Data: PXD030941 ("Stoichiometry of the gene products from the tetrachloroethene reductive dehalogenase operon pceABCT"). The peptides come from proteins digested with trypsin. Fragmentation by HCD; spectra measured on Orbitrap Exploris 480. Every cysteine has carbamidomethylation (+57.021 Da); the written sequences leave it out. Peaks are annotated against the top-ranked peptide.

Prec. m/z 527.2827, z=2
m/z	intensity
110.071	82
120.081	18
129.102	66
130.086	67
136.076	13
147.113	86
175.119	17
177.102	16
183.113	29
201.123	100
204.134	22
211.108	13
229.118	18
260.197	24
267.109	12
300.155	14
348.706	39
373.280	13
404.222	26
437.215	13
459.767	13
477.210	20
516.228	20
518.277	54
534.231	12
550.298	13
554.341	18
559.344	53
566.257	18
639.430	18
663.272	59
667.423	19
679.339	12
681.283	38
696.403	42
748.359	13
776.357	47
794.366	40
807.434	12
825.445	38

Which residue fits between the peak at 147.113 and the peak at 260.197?
A gap of 113.084 fits leucine or isoleucine (L/I), residue mass 113.084.

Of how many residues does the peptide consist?
Residues: 9.

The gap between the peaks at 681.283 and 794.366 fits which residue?
Gap 113.083: leucine or isoleucine (L/I), residue mass 113.084.

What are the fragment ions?
147.11 y1+ +K, 260.20 y2+ +L, 373.28 y3+ +L, 559.34 y5+ +GE, 696.40 y6+ +H, 348.71 y6++, 825.45 y7+ +E, 229.12 b2+ +EV, 681.28 b6+, 794.37 b7+ +L, 129.10 y1-H2O+, 130.09 y1-NH3+, 807.43 y7-H2O+, 404.22 y7-H2O++, 211.11 b2-H2O+, 477.21 b4-H2O+, 534.23 b5-H2O+, 663.27 b6-H2O+, 776.36 b7-H2O+, 201.12 a2+, 518.28 parent-H2O++, 267.11 EH internal, 300.16 GEL internal, 437.22 HGEL internal, 110.07 imm. H

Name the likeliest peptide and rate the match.
* EVEHGELLK (confidence 0.99)

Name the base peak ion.
m/z 201.123 is a2+: the first 2 residues (EV), charge 1+, minus CO.

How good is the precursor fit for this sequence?
Calc. m/z 527.2824, error +0.6 ppm.

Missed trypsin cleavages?
The peptide contains none.